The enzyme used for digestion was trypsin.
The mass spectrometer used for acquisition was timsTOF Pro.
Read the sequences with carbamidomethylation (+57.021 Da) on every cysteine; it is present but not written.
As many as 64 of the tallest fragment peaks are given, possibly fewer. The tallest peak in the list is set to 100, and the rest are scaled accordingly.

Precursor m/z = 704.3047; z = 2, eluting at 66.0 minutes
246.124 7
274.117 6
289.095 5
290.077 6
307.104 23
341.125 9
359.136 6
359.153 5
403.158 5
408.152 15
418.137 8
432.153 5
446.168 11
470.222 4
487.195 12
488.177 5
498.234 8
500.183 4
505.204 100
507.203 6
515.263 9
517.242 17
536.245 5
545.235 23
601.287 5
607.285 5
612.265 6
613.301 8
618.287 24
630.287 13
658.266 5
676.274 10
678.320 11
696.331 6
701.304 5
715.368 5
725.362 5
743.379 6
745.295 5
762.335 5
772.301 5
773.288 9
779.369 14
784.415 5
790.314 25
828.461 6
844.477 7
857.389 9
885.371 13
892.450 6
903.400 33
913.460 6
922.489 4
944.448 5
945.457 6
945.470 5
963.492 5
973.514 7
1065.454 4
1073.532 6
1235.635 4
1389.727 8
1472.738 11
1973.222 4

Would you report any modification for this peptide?
No.

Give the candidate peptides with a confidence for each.
CIDGVMNLPTCQ
Certainty: secure, 99%
Also possible: n/a

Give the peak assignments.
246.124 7 a2
274.117 6 b2
289.095 5 y2-H2O
290.077 6 y2-NH3
307.104 23 y2
341.125 9 PTC-H2O internal
359.136 6 PTC internal
359.153 5 unassigned
403.158 5 unassigned
408.152 15 y3
418.137 8 unassigned
432.153 5 unassigned
446.168 11 b4
470.222 4 unassigned
487.195 12 y4-H2O
488.177 5 y4-NH3
498.234 8 unassigned
500.183 4 unassigned
505.204 100 y4
507.203 6 unassigned
515.263 9 unassigned
517.242 17 a5
536.245 5 unassigned
545.235 23 b5
601.287 5 unassigned
607.285 5 unassigned
612.265 6 unassigned
613.301 8 unassigned
618.287 24 y5
630.287 13 unassigned
658.266 5 b6-H2O
676.274 10 b6
678.320 11 unassigned
696.331 6 unassigned
701.304 5 unassigned
715.368 5 unassigned
725.362 5 unassigned
743.379 6 unassigned
745.295 5 unassigned
762.335 5 unassigned
772.301 5 b7-H2O
773.288 9 b7-NH3
779.369 14 unassigned
784.415 5 unassigned
790.314 25 b7
828.461 6 unassigned
844.477 7 unassigned
857.389 9 unassigned
885.371 13 unassigned
892.450 6 unassigned
903.400 33 b8
913.460 6 unassigned
922.489 4 unassigned
944.448 5 unassigned
945.457 6 unassigned
945.470 5 unassigned
963.492 5 unassigned
973.514 7 unassigned
1065.454 4 unassigned
1073.532 6 unassigned
1235.635 4 unassigned
1389.727 8 unassigned
1472.738 11 unassigned
1973.222 4 unassigned
Apparently also in the isolation window: GVAVVVDPGQVQAITAANGM(ox)AK (3+, m/z 704.71): y5 536.245, y6 607.285, y7 678.320, y8 779.369, y9 892.450, b10 922.489, y10 963.492, y15 1472.738